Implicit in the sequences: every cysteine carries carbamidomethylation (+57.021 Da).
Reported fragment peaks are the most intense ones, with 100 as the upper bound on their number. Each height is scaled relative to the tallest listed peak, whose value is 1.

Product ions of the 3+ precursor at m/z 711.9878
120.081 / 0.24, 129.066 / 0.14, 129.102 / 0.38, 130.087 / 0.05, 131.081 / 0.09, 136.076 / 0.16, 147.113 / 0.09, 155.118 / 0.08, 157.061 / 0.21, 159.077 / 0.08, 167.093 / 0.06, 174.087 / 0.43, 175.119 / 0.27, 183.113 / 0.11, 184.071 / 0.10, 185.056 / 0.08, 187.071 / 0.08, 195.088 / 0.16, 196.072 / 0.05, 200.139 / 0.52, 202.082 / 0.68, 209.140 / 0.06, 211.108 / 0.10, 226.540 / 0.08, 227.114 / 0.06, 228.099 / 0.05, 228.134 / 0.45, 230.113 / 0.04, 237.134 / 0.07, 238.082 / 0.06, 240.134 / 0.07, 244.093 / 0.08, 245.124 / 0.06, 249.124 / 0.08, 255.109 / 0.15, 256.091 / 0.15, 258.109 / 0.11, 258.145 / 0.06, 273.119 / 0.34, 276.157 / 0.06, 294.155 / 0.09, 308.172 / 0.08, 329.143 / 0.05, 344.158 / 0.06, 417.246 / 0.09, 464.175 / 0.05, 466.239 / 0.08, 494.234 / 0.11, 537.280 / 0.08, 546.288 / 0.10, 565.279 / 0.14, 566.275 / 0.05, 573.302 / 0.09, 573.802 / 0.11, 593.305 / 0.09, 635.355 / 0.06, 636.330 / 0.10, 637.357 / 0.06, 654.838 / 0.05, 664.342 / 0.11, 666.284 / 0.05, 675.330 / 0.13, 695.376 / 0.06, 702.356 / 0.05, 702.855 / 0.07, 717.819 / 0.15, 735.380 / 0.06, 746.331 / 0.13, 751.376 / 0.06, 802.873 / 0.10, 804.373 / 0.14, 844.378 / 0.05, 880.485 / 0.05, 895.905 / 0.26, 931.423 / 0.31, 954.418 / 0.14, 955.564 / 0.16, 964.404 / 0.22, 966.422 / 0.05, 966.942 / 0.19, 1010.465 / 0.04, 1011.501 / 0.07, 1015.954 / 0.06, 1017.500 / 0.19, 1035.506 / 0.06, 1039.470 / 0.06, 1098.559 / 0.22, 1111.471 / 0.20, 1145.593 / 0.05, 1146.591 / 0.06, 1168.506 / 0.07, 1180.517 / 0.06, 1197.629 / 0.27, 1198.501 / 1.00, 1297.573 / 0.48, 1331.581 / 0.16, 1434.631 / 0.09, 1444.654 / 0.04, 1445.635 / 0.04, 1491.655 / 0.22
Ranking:
1. NSAAGEIGHVSFCEEELER (prob. 0.99)
Chemical formula: C88H136N26O34S | Theoretical neutral mass: 2132.9433 Da | Precursor mass error: -0.8 ppm | Matched intensity: 55% | Species: Fervidobacterium pennivorans | Precursor neutral mass: 2132.942 Da
Peaks accounted for: y1+ 175.119, y3+ 417.246, y4+ 546.288, y5+ 675.330, y6+ 804.373, y7+ 964.404, y8+ 1111.471, y9+ 1198.501, y10+ 1297.573, y11+ 1434.631, y11++ 717.819, y12+ 1491.655, y12++ 746.331, y13++ 802.873, y15++ 895.905, y16++ 931.423, y17++ 966.942, y18++ 1010.465, b2+ 202.082, b3+ 273.119, b4+ 344.158, b2-H2O+ 184.071, b2-NH3+ 185.056, b3-H2O+ 255.109, b3-NH3+ 256.091, a2+ 174.087, a3+ 245.124, internal AG 129.066, internal SA-CO 131.081, internal SA 159.077, internal GH-CO 167.093, internal GE 187.071, internal GH 195.088, internal HV-CO 209.140, internal SAA 230.113, internal HV 237.134, internal AGE 258.109, internal GHV 294.155, internal IGH 308.172, internal AAGE 329.143, F immonium 120.081

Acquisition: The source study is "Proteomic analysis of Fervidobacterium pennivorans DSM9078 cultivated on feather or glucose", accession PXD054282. Organism: Fervidobacterium pennivorans DSM 9078. Proteins were extracted by bead-beating, briefly run into SDS-PAGE as a single band, alkylated and digested with trypsin. Peptides were analysed on an Orbitrap Exploris 480 in data-dependent mode and quantified by spectral counting. Sample details: strain: DSM 9078; genome: CP003260. Digestion protease: trypsin. The instrument in this experiment was Orbitrap Exploris 480.